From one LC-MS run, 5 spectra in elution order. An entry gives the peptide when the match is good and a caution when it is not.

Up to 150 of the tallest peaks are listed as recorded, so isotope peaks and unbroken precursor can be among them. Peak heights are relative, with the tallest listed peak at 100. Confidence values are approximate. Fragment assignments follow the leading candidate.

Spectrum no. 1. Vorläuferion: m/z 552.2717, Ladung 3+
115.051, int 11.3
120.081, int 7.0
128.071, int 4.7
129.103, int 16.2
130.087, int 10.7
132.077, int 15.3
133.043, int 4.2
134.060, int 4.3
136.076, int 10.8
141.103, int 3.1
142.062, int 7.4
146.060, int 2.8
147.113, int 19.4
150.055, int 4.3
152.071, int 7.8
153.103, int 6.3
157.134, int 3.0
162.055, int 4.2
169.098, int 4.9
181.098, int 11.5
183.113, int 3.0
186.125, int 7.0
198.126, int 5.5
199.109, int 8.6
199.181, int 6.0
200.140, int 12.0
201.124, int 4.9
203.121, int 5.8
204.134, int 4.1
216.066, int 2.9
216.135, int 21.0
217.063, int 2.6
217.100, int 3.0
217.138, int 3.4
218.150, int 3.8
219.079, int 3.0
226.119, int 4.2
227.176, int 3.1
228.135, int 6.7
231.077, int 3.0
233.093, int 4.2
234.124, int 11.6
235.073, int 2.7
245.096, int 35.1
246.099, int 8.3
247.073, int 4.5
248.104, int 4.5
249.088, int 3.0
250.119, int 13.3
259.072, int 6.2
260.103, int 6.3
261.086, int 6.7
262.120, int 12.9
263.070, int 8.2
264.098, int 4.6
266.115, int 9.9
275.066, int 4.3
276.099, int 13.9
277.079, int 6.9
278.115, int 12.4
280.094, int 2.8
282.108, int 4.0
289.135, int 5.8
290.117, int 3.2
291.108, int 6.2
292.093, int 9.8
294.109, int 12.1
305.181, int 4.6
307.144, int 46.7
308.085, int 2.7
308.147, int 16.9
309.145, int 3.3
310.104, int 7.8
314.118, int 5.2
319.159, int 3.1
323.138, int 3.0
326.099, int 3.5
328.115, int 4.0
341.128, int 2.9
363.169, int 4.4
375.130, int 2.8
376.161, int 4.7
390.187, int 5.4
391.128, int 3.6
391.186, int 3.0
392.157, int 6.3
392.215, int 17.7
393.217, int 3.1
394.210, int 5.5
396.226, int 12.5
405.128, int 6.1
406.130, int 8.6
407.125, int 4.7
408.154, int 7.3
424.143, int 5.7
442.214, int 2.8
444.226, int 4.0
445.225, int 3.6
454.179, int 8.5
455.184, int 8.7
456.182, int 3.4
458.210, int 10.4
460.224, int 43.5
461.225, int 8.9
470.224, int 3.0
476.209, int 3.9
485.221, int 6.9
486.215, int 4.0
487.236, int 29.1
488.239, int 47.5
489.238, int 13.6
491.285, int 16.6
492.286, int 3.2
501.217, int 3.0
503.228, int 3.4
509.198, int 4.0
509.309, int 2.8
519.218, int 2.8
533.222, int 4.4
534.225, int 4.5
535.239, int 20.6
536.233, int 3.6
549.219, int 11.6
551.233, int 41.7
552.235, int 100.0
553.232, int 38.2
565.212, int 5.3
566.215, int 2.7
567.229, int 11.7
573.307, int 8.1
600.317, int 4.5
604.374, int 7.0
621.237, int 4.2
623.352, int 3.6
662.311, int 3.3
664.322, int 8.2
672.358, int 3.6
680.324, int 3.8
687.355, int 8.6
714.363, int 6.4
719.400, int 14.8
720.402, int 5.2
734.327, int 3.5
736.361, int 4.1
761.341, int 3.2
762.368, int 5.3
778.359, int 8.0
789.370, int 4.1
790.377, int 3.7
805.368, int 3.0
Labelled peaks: 147.113 -> y1 | 218.150 -> y2 | 305.181 -> y3 | 392.215 -> y4 | 491.285 -> y5 | 604.374 -> y6 | 719.400 -> y7 | 762.368 -> y15^2 | 789.370 -> b8 | 129.103 -> y1-18 | 130.087 -> y1-17 | 200.140 -> y2-18 | 201.124 -> y2-17 | 460.224 -> y9-18^2 | 203.121 -> a2 | 393.217 -> y4 M+1 | 492.286 -> y5 M+1 | 720.402 -> y7 M+1 | 790.377 -> b8 M+1
Call: MVK[Carbamidomethyl]GMGGAM[Oxidation]DLVSSAK
Confidence in the match: unlikely, 25%
Alternatives: [Carbamidomethyl]-MVKGM[Oxidation]GGAMDLVSSAK (unlikely, 5%)
Localization is not certain.

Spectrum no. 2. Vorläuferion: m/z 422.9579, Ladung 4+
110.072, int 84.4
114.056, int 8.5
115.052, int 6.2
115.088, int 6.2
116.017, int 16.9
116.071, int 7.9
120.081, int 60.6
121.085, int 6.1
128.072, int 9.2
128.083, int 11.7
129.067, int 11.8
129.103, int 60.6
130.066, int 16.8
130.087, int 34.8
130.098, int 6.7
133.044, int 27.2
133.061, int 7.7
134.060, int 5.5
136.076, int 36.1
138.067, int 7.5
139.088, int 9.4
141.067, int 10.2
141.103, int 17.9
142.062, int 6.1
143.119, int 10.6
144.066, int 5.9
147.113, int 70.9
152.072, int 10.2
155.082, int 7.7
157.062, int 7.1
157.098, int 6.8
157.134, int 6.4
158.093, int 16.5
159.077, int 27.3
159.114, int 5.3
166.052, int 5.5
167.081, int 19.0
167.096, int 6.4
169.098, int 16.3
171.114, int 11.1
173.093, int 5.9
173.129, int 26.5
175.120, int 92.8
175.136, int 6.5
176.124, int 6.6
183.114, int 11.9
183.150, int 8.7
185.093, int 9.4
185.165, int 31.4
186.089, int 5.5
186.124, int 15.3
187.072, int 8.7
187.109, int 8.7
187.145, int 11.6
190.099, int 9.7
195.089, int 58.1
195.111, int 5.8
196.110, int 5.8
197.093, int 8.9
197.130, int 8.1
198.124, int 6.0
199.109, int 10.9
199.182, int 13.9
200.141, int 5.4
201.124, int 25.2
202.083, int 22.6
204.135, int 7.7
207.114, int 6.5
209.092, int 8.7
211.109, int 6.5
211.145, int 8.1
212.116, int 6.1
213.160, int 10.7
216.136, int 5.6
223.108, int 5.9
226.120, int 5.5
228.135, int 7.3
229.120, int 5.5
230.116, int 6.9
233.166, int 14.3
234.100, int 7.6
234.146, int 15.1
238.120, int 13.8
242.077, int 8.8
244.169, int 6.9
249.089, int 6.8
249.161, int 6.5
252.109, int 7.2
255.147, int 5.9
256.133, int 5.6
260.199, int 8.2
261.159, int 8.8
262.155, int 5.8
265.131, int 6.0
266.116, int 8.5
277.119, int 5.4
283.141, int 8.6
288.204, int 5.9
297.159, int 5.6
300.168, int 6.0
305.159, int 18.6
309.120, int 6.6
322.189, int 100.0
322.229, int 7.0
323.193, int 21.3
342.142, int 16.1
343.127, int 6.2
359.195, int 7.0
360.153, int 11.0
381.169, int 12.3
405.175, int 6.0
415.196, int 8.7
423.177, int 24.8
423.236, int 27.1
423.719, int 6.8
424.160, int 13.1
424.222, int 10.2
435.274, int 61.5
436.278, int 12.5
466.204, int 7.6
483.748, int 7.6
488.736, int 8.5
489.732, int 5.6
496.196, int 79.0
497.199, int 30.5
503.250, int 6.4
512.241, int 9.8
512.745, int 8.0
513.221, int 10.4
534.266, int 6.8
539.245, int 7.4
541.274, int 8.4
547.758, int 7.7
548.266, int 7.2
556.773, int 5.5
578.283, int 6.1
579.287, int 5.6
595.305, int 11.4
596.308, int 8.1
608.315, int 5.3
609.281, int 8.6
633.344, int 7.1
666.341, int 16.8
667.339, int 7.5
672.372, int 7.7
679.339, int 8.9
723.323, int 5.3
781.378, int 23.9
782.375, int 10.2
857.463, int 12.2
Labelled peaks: 175.120 -> y1 | 322.189 -> y2 | 435.274 -> y3 | 595.305 -> y4 | 666.341 -> y5 | 483.748 -> y7^2 | 195.089 -> b2 | 381.169 -> b3 | 496.196 -> b4 | 609.281 -> b5 | 723.323 -> b6 | 512.241 -> b8^2 | 547.758 -> b9^2 | 158.093 -> y1-17 | 305.159 -> y2-17 | 578.283 -> y4-17 | 539.245 -> b9-17^2 | 167.096 -> a2 | 415.196 -> internal-NK[Carbamidomethyl]D | 110.072 -> imm(H) | 120.081 -> imm(F) | 133.044 -> imm(C(cam)) | 121.085 -> imm(F) M+1 | 176.124 -> y1 M+1 | 323.193 -> y2 M+1 | 436.278 -> y3 M+1 | 497.199 -> b4 M+1 | 512.745 -> b8^2 M+1 | 596.308 -> y4 M+1 | 667.339 -> y5 M+1
Call: HGWDINK[Carbamidomethyl]DAC[Carbamidomethyl]LFR
Confidence in the match: likely, 75%
Alternatives: none found

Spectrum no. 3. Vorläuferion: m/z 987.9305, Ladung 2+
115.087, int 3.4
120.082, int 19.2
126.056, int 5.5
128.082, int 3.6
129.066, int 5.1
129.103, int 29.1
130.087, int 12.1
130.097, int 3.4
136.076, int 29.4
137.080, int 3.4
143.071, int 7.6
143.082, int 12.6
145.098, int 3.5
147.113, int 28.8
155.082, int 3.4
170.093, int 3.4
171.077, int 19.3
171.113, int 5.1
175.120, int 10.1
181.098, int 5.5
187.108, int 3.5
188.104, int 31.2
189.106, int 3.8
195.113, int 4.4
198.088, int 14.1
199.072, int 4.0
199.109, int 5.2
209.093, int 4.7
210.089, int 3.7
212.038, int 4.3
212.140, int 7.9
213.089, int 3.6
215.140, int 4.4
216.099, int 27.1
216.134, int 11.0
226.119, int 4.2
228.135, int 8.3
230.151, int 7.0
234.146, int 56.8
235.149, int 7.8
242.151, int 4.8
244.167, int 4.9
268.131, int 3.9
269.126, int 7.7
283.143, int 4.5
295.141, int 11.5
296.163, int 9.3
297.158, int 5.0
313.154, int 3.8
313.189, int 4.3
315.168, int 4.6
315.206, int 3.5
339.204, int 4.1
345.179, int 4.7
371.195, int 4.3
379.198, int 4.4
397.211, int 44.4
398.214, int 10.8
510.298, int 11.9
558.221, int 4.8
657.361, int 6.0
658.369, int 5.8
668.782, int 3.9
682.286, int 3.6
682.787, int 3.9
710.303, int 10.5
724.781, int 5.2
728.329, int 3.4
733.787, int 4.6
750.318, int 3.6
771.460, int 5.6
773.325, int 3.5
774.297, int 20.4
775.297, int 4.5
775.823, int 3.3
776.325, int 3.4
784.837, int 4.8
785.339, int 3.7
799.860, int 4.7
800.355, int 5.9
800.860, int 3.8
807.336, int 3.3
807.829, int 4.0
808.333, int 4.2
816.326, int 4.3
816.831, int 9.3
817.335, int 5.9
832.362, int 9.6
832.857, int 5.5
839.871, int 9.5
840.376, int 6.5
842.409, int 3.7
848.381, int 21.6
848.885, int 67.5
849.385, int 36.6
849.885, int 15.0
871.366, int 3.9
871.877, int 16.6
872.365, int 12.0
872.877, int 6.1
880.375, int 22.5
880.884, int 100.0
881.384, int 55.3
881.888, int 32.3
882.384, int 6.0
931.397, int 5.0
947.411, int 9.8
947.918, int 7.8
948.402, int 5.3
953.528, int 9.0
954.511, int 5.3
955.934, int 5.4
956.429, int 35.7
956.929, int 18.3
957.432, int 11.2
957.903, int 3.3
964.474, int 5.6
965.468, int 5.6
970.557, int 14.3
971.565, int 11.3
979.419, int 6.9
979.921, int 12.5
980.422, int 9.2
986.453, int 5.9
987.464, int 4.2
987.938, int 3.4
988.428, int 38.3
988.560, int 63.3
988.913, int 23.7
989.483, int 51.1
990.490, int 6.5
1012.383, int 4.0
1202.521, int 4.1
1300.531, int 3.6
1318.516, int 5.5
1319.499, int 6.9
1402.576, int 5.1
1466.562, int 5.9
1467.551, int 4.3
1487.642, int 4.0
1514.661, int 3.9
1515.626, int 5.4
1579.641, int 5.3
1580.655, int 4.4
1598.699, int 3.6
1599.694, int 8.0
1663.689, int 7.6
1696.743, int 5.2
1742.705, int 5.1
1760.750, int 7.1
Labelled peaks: 147.113 -> y1 | 234.146 -> y2 | 397.211 -> y3 | 510.298 -> y4 | 657.361 -> y5 | 964.474 -> y8 | 1202.521 -> y10 | 880.375 -> y15^2 | 216.099 -> b2 | 313.154 -> b3 | 773.325 -> b7 | 1318.516 -> b12 | 129.103 -> y1-18 | 130.087 -> y1-17 | 216.134 -> y2-18 | 379.198 -> y3-18 | 1300.531 -> y11-17 | 1598.699 -> y14-64 | 1742.705 -> y15-17 | 848.381 -> y15-64^2 | 871.366 -> y15-18^2 | 871.877 -> y15-17^2 | 198.088 -> b2-18 | 199.072 -> b2-17 | 295.141 -> b3-18 | 188.104 -> a2 | 955.934 -> precursor-64^2 | 979.419 -> precursor-17^2 | 296.163 -> internal-TPP | 558.221 -> internal-PPTM[Oxidation]D | 120.082 -> imm(F) | 136.076 -> imm(Y) | 137.080 -> imm(Y) M+1 | 189.106 -> a2 M+1 | 235.149 -> y2 M+1 | 398.214 -> y3 M+1 | 979.921 -> precursor-17^2 M+1 | 980.422 -> precursor-17^2 M+2
Call: NTPPTM[Oxidation]DTDGSYFLYSK with a sodium ion in place of a proton (+21.982 Da); the site is not settled
Confidence in the match: probable, 85%
Alternatives: none found

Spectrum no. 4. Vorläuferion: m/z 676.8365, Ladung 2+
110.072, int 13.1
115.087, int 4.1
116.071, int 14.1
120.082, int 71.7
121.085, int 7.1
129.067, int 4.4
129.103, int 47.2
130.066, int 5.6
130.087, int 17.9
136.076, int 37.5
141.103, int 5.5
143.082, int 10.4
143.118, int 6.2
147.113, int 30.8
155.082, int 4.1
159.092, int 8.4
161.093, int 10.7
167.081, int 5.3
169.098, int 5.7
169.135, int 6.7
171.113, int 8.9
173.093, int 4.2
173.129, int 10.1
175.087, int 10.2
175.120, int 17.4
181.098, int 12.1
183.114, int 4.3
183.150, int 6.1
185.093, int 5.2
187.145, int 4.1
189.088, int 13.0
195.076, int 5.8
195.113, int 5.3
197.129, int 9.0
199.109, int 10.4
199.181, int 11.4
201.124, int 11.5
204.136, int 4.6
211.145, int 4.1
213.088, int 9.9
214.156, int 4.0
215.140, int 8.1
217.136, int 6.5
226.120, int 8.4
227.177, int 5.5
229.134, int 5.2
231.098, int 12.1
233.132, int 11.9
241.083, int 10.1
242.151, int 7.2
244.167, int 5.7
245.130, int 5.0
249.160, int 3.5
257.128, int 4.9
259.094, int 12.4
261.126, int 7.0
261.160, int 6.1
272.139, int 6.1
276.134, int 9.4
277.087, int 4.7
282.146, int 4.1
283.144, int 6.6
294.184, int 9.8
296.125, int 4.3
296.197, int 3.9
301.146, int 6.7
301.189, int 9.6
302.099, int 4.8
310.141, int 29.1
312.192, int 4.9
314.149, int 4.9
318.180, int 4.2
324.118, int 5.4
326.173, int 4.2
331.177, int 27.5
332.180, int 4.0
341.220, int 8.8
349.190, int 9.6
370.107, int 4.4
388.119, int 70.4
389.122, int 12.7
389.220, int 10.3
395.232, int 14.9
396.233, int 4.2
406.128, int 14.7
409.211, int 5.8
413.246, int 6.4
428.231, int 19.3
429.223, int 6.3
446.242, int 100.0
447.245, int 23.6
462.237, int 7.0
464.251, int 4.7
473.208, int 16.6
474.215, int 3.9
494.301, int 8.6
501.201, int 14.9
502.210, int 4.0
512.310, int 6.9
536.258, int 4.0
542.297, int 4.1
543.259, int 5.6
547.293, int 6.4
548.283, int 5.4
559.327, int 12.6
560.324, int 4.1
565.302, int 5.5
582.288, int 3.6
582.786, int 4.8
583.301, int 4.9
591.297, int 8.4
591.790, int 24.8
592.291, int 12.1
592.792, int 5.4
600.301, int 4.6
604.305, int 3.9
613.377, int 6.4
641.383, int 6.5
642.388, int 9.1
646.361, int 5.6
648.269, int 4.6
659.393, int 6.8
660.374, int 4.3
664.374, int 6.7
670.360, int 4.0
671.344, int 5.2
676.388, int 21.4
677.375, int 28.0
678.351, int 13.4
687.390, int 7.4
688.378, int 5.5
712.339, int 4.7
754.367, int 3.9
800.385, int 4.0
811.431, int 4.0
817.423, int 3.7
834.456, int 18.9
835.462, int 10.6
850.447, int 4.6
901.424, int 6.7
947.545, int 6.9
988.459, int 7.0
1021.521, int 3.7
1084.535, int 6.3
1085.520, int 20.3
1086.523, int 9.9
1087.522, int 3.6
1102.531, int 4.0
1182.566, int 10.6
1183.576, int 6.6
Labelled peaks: 147.113 -> y1 | 349.190 -> y2 | 446.242 -> y3 | 559.327 -> y4 | 687.390 -> y5 | 834.456 -> y6 | 947.545 -> y7 | 259.094 -> b2 | 406.128 -> b3 | 129.103 -> y1-18 | 130.087 -> y1-17 | 331.177 -> y2-18 | 428.231 -> y3-18 | 542.297 -> y4-17 | 670.360 -> y5-17 | 817.423 -> y6-17 | 241.083 -> b2-18 | 388.119 -> b3-18 | 501.201 -> b4-18 | 648.269 -> b5-18 | 231.098 -> a2 | 389.220 -> internal-IFQ | 536.258 -> internal-M[Oxidation]IFQ | 120.082 -> imm(F) | 159.092 -> imm(W) | 121.085 -> imm(F) M+1 | 332.180 -> y2-18 M+1 | 389.122 -> b3-18 M+1 | 447.245 -> y3 M+1 | 835.462 -> y6 M+1
Call: EEM[Oxidation]IFQIPW[Oxidation]K
Confidence in the match: likely, 75%
Alternatives: none found

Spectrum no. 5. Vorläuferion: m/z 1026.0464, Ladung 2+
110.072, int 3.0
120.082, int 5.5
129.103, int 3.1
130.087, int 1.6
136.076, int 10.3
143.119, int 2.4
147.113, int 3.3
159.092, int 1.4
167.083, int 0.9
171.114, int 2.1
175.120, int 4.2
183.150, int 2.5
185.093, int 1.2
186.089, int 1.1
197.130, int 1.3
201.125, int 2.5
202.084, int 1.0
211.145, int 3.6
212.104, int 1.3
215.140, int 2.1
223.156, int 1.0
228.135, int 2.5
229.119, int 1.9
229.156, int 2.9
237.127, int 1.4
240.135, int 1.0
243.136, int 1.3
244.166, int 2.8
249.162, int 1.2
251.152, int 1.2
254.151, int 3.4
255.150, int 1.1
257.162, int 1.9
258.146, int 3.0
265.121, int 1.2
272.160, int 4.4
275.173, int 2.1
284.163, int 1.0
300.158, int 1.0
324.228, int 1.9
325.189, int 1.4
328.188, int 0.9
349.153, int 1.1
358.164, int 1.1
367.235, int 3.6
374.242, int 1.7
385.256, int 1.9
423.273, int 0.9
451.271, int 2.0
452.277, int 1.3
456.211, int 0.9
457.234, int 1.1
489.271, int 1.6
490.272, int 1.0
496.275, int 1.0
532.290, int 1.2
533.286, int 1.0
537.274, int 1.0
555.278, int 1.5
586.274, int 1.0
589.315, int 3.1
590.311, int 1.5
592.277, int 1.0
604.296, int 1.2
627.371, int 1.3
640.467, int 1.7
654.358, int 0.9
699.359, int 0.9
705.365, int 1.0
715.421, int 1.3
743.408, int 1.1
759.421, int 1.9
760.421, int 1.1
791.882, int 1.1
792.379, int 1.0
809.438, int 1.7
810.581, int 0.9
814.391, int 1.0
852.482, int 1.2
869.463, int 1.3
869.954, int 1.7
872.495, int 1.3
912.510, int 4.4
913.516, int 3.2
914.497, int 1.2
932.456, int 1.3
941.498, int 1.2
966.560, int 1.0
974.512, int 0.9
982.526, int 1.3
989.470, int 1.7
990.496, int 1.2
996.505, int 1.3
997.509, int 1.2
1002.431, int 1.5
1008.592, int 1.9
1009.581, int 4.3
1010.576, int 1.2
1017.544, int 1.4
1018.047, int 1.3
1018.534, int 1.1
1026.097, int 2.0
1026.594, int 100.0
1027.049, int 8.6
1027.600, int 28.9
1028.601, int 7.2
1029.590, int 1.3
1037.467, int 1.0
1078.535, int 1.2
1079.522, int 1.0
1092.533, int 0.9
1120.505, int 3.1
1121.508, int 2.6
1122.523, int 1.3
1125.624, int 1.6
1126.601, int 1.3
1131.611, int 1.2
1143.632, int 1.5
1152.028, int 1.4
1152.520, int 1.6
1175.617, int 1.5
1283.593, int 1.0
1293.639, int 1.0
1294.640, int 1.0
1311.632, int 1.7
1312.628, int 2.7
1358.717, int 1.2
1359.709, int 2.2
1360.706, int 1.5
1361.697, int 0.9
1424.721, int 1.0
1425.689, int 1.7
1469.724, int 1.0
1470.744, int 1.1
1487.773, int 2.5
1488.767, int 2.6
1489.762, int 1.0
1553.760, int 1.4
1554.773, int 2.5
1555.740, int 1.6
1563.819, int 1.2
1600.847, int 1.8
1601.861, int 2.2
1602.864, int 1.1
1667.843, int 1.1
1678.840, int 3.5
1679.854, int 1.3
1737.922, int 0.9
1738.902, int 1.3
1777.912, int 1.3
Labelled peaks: 147.113 -> y1 | 275.173 -> y2 | 374.242 -> y3 | 489.271 -> y4 | 996.505 -> y9 | 1311.632 -> y11 | 1424.721 -> y12 | 1553.760 -> y13 | 171.114 -> b2 | 272.160 -> b3 | 627.371 -> b6 | 129.103 -> y1-18 | 130.087 -> y1-17 | 257.162 -> y2-18 | 258.146 -> y2-17 | 254.151 -> b3-18 | 367.235 -> b4-18 | 143.119 -> a2 | 244.166 -> a3 | 1017.544 -> precursor-17^2 | 300.158 -> internal-EGL | 159.092 -> imm(W) | 490.272 -> y4 M+1 | 997.509 -> y9 M+1 | 1018.047 -> precursor-17^2 M+1 | 1312.628 -> y11 M+1 | 1554.773 -> y13 M+1
Call: GLTLIELWEGLTVDDVQK with a sodium ion in place of a proton (+21.982 Da); the site is not settled
Confidence in the match: probable, 90%
Alternatives: none found
Protein match: Succinyl-CoA:3-ketoacid coenzyme A transferase 1, mitochondrial (OXCT1, P55809); Taxon: Homo sapiens

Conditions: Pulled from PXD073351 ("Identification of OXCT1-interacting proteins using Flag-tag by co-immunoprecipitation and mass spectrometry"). The origin of the sample is Homo sapiens. The study asks how the ketone body enzyme OXCT1, which enters the nucleus after glucose deprivation, acts in liver cancer cells and affects immunotherapy response. Flag-tagged OXCT1 or empty vector was expressed in Huh7 cells with or without glucose deprivation, and interacting proteins were identified by Flag immunoprecipitation and mass spectrometry. Sample conditions: strain: Huh7; material: cells; extract: Flag immunoprecipitate, in-gel trypsin digest. Protein cleavage by trypsin. The spectra come from Q Exactive HF-X, and fragmentation was by HCD.